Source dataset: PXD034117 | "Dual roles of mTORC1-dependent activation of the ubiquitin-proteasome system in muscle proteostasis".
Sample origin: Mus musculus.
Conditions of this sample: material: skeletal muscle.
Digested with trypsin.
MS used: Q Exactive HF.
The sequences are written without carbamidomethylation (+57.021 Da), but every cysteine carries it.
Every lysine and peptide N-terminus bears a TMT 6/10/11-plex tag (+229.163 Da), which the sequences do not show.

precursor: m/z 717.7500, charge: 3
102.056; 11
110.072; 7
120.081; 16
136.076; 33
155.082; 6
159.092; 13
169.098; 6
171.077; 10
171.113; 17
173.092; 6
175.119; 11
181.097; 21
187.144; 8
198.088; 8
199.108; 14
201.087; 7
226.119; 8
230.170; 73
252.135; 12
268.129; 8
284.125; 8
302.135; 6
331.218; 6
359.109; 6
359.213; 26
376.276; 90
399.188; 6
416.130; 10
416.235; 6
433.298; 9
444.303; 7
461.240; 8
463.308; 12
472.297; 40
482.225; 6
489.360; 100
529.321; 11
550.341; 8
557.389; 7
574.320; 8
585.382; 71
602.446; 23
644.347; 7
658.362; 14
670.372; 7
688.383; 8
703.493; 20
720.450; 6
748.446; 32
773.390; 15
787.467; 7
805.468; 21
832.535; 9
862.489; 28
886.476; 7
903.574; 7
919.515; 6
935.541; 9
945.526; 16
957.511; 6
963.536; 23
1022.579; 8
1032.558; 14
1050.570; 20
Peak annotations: {"y1 +K": 376.276, "y2 +L": 489.360, "y3 +I": 602.446, "y4 +T": 703.493, "y5 +E": 832.535, "y6 +A": 903.574, "b1 +E": 359.213, "b2 +L": 472.297, "b3 +L": 585.382, "b4 +Y": 748.446, "b5 +G": 805.468, "b6 +G": 862.489, "b7 +T": 963.536, "b8 +S": 1050.570, "b7-H2O": 945.526, "b8-H2O": 1032.558, "a1": 331.218, "a2": 444.303, "a3": 557.389, "a4": 720.450, "a7": 935.541, "a8": 1022.579, "internal TA-H2O": 155.082, "internal PT-CO": 171.113, "internal TA": 173.092, "internal PT-H2O": 181.097, "internal PT": 199.108, "internal AE": 201.087, "internal TAE-H2O": 284.125, "internal TAE": 302.135, "internal PTAE": 399.188, "Imm-E": 102.056, "Imm-Y": 136.076, "whole tag": 230.170}
Best hit: ELLYGGTSPTAETILK (confident)
Chemical formula: C92[13C]8H165N19[15N]2O30
Precursor error: +1.9 ppm
Share of listed intensity explained: 75%
Bonds covered: 14 of 15
From protein: Double-stranded RNA-binding protein Staufen homolog 1 (Stau1, Q9Z108)
Precursor neutral mass: 2150.228 Da
Probably mixed in: DLADELALVDVM(ox)EDK, 3+, precursor 717.39. Ions: b3 529.321, b4 644.347, b5 773.390, b6 886.476, b7 957.511